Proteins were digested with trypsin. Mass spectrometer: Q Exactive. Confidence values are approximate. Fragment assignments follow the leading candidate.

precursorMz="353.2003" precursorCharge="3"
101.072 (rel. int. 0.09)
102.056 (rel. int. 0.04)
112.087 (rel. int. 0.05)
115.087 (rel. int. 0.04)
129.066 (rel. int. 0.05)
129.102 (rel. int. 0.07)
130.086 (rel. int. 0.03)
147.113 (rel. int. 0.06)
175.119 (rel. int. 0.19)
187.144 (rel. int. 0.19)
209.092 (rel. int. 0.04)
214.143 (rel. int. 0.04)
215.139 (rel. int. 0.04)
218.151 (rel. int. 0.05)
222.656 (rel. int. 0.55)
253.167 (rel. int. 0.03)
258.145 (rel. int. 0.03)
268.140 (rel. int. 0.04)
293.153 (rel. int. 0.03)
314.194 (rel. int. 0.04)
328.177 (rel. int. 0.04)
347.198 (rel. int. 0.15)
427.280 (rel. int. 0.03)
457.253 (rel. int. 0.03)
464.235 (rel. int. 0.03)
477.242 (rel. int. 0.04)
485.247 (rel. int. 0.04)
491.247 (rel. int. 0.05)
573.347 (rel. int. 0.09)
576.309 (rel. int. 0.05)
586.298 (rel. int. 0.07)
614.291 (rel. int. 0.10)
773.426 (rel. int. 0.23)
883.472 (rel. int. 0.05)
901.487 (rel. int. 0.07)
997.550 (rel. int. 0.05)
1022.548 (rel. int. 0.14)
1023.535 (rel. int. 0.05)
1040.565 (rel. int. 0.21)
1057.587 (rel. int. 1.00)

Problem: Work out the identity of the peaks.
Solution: 175.119 y1 +R; 222.656 y3^2 +LR; 573.347 y4 +E; 773.426 y6 +AE; 485.247 b4; 614.291 b5 +E; 883.472 b7 +LR; 314.194 y2-NH3; 427.280 y3-NH3; 214.143 y3-NH3^2; 268.140 b2-NH3; 101.072 a1; 457.253 a4; 586.298 a5; 347.198 prec-H2O^3; 1057.587 prec; 102.056 Imm-E; 112.087 Imm-R-NH3

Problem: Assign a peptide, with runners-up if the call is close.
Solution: QRAEELRR
Posterior probability: 99%
Alternative assignments: none

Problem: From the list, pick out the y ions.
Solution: y1, y3, y4 and y6.